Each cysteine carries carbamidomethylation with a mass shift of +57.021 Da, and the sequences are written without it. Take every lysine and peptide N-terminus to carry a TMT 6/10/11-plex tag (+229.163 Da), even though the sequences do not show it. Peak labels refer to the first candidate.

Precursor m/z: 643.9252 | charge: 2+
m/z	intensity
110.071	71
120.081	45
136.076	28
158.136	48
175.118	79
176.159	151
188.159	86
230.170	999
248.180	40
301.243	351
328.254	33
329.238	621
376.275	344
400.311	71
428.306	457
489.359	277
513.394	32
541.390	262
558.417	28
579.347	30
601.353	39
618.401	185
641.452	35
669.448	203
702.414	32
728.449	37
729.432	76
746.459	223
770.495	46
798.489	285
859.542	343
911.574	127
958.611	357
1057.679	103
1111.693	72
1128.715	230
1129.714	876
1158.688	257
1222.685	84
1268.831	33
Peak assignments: 376.275 -> y1 +K; 489.359 -> y2 +L; 618.401 -> y3 +E; 746.459 -> y4 +Q; 859.542 -> y5 +L; 958.611 -> y6 +V; 329.238 -> b1 +V; 428.306 -> b2 +V; 541.390 -> b3 +L; 669.448 -> b4 +Q; 798.489 -> b5 +E; 911.574 -> b6 +L; 728.449 -> y4-H2O; 729.432 -> y4-NH3; 301.243 -> a1; 400.311 -> a2; 513.394 -> a3; 641.452 -> a4; 770.495 -> a5; 230.170 -> intact tag
Putative peptide: VVLQELK - 99%
PTMs: only the fixed ones; Formula: C54[13C]8H109N11[15N]2O15; Theoretical neutral mass: 1285.8375 Da; Precursor mass error: -1.3 ppm; Bonds covered: 6 of 6; From protein: dCMP deaminase (NEMVEDRAFT_v1g198805, A7RLD8); Location: 162-168; Species: Nematostella vectensis; Neutral mass: 1285.836 Da

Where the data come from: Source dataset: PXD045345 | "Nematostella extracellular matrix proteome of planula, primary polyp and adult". Sample organism: Nematostella vectensis. The sample: material: decellularized mesoglea (extracellular matrix). The peptides come from proteins digested with trypsin. The mass spectrometer used for acquisition was Q Exactive.